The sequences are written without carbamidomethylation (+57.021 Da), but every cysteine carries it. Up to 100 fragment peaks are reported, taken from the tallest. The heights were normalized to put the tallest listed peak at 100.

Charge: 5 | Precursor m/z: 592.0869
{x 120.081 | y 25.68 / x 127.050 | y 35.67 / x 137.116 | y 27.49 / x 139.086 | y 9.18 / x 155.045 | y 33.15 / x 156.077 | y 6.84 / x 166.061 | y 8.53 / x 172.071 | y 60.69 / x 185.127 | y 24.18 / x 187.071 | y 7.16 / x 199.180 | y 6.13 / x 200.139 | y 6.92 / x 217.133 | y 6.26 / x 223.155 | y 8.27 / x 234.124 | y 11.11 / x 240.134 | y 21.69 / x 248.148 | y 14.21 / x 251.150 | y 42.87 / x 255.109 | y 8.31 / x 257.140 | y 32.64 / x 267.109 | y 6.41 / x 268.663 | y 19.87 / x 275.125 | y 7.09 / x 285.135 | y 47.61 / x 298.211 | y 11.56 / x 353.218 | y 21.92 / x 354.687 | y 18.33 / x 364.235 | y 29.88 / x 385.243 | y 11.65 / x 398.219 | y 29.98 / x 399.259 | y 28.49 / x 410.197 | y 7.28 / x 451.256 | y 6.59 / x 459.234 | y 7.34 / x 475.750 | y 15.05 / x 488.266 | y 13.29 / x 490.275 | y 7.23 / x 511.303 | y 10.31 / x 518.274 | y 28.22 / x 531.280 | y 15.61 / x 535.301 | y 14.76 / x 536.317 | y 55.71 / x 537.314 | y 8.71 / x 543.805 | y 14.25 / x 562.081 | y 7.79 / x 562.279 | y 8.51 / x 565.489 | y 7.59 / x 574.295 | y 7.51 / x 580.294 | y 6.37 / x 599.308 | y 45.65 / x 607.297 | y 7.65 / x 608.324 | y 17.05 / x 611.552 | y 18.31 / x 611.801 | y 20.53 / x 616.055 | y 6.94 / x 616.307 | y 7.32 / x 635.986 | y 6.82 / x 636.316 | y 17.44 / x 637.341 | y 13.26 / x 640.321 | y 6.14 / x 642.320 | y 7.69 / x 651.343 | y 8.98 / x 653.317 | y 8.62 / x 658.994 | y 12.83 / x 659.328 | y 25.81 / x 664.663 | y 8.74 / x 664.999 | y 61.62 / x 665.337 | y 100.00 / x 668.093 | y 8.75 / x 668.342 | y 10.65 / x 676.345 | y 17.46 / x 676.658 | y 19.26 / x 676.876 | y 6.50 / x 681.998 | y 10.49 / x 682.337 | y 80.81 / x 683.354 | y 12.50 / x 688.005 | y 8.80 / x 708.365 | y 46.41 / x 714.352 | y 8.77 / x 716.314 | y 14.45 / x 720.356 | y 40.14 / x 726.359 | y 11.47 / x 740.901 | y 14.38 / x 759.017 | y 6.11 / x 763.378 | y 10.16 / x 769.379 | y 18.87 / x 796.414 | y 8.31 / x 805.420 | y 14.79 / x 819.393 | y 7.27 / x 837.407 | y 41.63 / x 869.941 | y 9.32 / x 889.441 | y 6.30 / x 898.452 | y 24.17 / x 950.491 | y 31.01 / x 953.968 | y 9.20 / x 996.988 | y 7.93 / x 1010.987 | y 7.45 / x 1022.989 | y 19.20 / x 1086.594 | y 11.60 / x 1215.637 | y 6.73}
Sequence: GNLLHFPSS(ph)QGEEEK(+8)EK(+8)LEGDHTIR(+10)
Match confidence: 0.75
Runners-up: GNLLHFPS(ph)SQGEEEK(+8)EK(+8)LEGDHTIR(+10), probability 0.25
Protein match: TP53-binding protein 1 (TP53BP1, Q12888) | Position in protein: 1060-1084 | Species: Homo sapiens
Fragment ions for the leading candidate: 665.337 [b6-NH3] | 172.071 [b2] | 536.317 [y4] | 285.135 [internal HF] | 708.365 [y6] | 599.308 [y15^3] | 251.150 [internal LH] | 837.407 [y7] | 155.045 [b2-NH3] | 257.140 [internal HF-CO] | 950.491 [y8] | 398.219 [internal LHF] | 364.235 [internal LLH] | 399.259 [y3] | 518.274 [b5-NH3] | 120.081 [imm F] | 185.127 [y1] | 898.452 [y15^2] | 268.663 [y4^2] | 354.687 [y6^2] | 608.324 [y10^2] | 475.750 [y8^2] | 805.420 [y13^2] | 535.301 [b5] | 740.901 [y12^2] | 543.805 [y9^2] | 1086.594 [y9] | 298.211 [y2] | 511.303 [internal LLHF] | 869.941 [y14^2] | 953.968 [y16-NH3^2] | 651.343 [y5] | 537.314 [y4 isotope] | 796.414 [y13-H2O^2] | 223.155 [internal LH-CO] | 996.988 [y17-H3PO4^2] | 410.197 [y7-H2O^2] | 819.393 [y7-H2O] | 187.071 [internal GE] | 1215.637 [y10] | 451.256 [y11^3] | 580.294 [y14^3] | 889.441 [y15-H2O^2] | 759.017 [y19^3]

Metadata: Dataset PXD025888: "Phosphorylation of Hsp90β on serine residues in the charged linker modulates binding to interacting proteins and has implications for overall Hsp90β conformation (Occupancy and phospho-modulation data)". The sample originates from Homo sapiens. MS/MS acquired on Orbitrap Fusion.